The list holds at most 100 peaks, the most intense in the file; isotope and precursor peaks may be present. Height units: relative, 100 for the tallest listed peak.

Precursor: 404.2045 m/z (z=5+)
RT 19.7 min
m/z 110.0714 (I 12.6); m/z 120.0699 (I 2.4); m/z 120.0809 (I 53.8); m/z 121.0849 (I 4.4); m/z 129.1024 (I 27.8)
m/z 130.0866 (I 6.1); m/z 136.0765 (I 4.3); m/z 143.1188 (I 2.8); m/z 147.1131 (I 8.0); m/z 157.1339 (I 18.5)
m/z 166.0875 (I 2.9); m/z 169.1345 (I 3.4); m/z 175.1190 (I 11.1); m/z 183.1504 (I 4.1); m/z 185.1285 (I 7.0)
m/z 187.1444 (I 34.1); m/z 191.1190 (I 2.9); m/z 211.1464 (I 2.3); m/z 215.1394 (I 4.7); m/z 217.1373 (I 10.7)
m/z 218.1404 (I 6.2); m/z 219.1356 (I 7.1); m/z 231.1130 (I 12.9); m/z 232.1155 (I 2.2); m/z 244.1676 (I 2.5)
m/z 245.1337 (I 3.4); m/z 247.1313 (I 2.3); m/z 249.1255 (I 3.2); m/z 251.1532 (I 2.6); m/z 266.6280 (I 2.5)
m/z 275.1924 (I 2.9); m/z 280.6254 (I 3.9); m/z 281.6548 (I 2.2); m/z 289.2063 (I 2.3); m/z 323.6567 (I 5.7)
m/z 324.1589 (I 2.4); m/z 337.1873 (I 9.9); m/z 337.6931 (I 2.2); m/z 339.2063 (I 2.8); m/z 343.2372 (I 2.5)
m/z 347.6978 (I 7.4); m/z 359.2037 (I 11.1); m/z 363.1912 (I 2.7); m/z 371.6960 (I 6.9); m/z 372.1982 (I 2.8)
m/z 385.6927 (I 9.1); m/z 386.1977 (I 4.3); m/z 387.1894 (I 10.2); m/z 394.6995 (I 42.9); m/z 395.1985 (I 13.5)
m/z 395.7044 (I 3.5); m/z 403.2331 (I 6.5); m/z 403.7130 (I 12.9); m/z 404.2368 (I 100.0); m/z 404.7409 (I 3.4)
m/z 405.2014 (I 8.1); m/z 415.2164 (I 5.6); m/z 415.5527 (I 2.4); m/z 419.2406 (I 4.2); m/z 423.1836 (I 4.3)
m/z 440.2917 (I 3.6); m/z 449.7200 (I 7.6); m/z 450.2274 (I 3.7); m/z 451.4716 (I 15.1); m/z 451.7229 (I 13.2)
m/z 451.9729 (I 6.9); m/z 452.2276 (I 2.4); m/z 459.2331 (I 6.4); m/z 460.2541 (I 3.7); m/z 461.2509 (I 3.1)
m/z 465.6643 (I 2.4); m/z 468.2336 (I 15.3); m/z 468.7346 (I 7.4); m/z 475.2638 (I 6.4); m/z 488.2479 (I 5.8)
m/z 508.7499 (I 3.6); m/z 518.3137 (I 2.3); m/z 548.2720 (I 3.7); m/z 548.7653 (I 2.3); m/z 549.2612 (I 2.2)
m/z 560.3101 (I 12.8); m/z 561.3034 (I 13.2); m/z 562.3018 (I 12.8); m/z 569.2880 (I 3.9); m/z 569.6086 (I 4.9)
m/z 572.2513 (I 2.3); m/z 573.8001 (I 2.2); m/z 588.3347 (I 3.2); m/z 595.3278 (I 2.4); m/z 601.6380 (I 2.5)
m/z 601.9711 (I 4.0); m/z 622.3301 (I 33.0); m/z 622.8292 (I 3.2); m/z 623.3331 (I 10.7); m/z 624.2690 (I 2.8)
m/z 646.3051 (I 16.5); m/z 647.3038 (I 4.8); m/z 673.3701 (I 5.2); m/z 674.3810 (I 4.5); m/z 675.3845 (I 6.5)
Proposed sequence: TLPGMHHPIQMKPADSEK
Reliability: probable
Alternative assignments: none close
Elemental formula: C87H141N25O26S2 | Matched intensity: 24% | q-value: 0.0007 | Species: Mus musculus
Annotated peaks: 147.1131 is y_1 +K | 363.1912 is y_3 +SE | 646.3051 is y_6 +PAD | 323.6567 is y_6(2+) | 573.8001 is y_10(2+) | 622.3301 is y_11(2+) +P | 415.2164 is y_11(3+) | 569.2880 is y_15(3+) | 601.6380 is y_16(3+) +P | 215.1394 is b_2 +TL | 129.1024 is y_1-H2O | 130.0866 is y_1-NH3 | 508.7499 is y_9-NH3(2+) | 548.2720 is b_10-NH3(2+) | 187.1444 is a_2 | 339.2063 is PIQ internal | 423.1836 is PGMH internal | 110.0714 is immonium H | 324.1589 is y_6(2+) 13C | 415.5527 is y_11(3+) 13C | 601.9711 is y_16(3+) 13C | 622.8292 is y_11(2+) 13C | 647.3038 is y_6 13C

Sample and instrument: organism=Mus musculus. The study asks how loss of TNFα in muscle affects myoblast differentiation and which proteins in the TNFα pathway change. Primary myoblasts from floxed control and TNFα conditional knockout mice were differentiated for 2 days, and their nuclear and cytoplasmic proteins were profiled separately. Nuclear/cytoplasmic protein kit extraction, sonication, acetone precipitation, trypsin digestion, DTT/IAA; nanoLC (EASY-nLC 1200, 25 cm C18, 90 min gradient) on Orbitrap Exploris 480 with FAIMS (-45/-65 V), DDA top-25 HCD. Experimental condition: material: primary myoblasts; genotype: floxed control (Tnf flox); time: 2 days differentiation; extract: nuclear protein fraction. The enzyme used for digestion was trypsin. Peptides were fragmented with HCD and the spectra were recorded on Orbitrap Exploris 480.